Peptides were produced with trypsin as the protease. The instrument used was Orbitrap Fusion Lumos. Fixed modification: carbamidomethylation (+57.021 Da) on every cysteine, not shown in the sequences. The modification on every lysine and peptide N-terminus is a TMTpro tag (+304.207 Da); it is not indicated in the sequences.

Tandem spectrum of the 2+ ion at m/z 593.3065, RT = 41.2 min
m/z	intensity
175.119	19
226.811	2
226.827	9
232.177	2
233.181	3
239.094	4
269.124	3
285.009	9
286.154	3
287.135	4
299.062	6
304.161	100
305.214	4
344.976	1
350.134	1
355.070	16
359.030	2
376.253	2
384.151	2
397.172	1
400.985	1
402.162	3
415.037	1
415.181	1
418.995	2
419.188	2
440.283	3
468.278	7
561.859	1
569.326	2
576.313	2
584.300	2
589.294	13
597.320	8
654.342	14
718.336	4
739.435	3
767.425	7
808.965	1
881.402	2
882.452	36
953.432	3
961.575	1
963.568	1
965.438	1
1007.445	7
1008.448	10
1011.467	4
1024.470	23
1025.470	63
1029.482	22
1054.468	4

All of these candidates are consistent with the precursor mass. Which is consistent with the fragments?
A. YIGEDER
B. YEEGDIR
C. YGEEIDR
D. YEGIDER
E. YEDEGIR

D

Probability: 0.99
Fragment assignments: y1 (175.119), y2 (304.161), y3 (419.188), y5 (589.294), y6 (718.336), b1 (468.278), b2 (597.320), b3 (654.342), b4 (767.425), b5 (882.452), y2-H2O (286.154), y2-NH3 (287.135), y3-NH3 (402.162), a1 (440.283), a2 (569.326), a4 (739.435), precursor-H2O²⁺ (584.300), int. EGID (415.181), cleaved tag (305.214)